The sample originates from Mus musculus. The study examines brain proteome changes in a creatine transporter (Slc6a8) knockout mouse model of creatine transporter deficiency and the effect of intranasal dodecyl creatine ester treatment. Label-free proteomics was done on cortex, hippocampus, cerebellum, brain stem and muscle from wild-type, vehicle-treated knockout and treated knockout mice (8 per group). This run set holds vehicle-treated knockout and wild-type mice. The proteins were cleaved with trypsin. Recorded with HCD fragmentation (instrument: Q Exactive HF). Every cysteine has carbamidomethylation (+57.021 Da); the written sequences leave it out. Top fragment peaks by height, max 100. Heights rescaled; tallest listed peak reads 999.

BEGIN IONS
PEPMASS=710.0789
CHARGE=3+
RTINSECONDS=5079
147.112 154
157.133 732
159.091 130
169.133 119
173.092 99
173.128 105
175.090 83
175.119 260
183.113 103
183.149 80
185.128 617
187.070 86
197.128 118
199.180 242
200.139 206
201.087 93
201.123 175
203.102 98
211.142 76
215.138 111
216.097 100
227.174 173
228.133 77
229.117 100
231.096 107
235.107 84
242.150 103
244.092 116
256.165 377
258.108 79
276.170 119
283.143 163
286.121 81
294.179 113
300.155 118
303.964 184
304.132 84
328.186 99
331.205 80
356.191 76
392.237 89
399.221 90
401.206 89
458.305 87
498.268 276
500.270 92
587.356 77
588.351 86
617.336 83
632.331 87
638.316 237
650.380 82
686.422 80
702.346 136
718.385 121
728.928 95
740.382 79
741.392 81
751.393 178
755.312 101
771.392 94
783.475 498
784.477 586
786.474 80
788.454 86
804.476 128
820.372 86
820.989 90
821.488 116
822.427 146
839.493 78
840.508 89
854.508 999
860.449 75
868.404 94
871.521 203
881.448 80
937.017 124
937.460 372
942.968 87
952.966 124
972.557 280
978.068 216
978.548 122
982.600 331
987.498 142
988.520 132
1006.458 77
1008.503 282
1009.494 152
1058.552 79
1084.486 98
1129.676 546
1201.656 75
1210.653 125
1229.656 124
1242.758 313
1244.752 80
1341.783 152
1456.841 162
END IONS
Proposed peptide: ALAMTALDVIFKPALLEGVR [0.95]
Modified residues: none
Theoretical neutral mass: 2127.2126 Da
Backbone bonds with an ion: 12 of 19
Species: Mus musculus
Order not shown by the fragments: A1-L2, A6-L7, D8-V9, P13-A14, L15-E17, G18-V19
Fragment assignments: 175.119 = y1 +R; 331.205 = y3 +GV; 686.422 = y6 +LLE; 854.508 = y8 +PA; 982.600 = y9 +K; 1129.676 = y10 +F; 1242.758 = y11 +I; 1456.841 = y13 +DV; 728.928 = y13^2; 820.989 = y15^2 +AL; 871.521 = y16^2 +T; 937.017 = y17^2 +M; 972.557 = y18^2 +A; 185.128 = b2 +AL; 256.165 = b3 +A; 157.133 = a2; 286.121 = int(AMT-18); 300.155 = int(ALD); 304.132 = int(AMT); 328.186 = int(LDV); 399.221 = int(ALDV); 821.488 = y15^2 isotope